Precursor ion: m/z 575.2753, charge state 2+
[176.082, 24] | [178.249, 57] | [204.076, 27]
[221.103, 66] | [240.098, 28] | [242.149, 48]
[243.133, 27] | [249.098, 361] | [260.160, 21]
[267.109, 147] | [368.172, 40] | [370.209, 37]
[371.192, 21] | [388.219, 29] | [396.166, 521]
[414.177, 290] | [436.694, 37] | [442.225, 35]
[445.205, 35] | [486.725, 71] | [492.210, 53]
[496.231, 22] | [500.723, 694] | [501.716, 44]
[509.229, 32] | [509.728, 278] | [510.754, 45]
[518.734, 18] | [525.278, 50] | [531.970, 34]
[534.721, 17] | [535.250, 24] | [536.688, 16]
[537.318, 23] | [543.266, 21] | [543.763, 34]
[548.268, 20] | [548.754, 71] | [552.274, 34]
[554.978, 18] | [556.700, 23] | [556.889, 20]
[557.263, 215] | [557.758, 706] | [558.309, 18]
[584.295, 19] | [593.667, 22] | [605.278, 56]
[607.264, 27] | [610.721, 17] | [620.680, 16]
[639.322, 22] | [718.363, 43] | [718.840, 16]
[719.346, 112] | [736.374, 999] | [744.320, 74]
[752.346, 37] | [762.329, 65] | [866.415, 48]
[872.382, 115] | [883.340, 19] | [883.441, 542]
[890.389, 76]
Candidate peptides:
#1 EHFPNHQQL (confidence 0.99)
PTMs: none
Elemental formula: C51H72N16O15
Calculated monoisotopic mass: 1148.5363 Da
Explained peaks:
| m/z | ion |
|---|---|
| 242.149 | y2-H2O+ |
| 243.133 | y2-NH3+ |
| 249.098 | b2-H2O+ |
| 260.160 | y2+ |
| 267.109 | b2+ |
| 370.209 | y3-H2O+ |
| 371.192 | y3-NH3+ |
| 388.219 | y3+ |
| 396.166 | b3-H2O+ |
| 414.177 | b3+ |
| 436.694 | b7-H2O++ |
| 442.225 | y7++ |
| 496.231 | internal HFPN |
| 500.723 | b8-H2O++ |
| 509.728 | b8++ |
| 510.754 | y8++ |
| 525.278 | y4+ |
| 605.278 | internal PNHQQ |
| 607.264 | b5-H2O+ |
| 639.322 | y5+ |
| 719.346 | y6-NH3+ |
| 736.374 | y6+ |
| 744.320 | b6-H2O+ |
| 762.329 | b6+ |
| 866.415 | y7-NH3+ |
| 872.382 | b7-H2O+ |
| 883.441 | y7+ |
| 890.389 | b7+ |

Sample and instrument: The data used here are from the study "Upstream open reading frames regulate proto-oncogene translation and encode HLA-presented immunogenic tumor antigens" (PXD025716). In terms of species, the sample is from Homo sapiens. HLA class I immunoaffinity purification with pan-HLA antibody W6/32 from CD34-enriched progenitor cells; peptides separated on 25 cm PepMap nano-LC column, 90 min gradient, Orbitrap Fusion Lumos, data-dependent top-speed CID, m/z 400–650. Protease treatment was omitted before the peptides were measured. Fragmentation type: CID.